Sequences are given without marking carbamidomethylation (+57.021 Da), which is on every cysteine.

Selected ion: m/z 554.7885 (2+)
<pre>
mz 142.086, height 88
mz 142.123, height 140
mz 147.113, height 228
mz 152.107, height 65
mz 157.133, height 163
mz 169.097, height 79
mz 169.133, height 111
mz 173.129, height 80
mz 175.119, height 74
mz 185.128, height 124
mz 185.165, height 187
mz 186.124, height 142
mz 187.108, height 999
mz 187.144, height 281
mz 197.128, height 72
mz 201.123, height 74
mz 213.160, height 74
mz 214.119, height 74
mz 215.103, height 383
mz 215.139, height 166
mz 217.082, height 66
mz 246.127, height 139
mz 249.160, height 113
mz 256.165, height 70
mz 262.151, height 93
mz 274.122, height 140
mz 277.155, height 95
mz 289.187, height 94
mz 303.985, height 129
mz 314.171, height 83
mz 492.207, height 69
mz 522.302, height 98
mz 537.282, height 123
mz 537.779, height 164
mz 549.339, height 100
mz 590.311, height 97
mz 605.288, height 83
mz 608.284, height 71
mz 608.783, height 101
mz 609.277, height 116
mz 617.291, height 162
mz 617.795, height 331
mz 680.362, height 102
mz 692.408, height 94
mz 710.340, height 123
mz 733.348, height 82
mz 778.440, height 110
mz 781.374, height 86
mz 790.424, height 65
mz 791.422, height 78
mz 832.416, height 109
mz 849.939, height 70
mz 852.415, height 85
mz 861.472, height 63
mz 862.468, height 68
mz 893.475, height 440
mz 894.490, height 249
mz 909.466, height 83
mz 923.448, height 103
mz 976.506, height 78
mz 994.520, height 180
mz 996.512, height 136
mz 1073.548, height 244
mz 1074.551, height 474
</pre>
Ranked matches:
1. YLVQLDDSR [90%]
Modified residues: none | Formula: C48H77N13O17 | Theoretical neutral mass: 1107.5560 Da | Matched intensity: 8% | Bonds covered: 6 of 8 | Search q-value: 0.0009 | Protein match: WD repeat-containing protein 41 (WDR41, Q0VBY5) | Protein positions: 48-56 | Protein's organism: Bos taurus | Order taken from the database: Y1-L2
Peak assignments:
* 175.119 = y1
* 249.160 = a2
* 262.151 = y2
* 277.155 = b2
* 492.207 = y4
* 605.288 = y5
* 733.348 = y6
* 832.416 = y7
Looks chimeric with: DVVICPDASLEDAKK, charge 3, m/z 553.95; its peaks: y1 147.113, b2 215.103, b3 314.171, y5 590.311, y8 861.472, y10 1073.548

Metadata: Sample species: Bos taurus. Sample conditions: material: testes parenchyma. Protease: trypsin. Acquired on Q Exactive with HCD.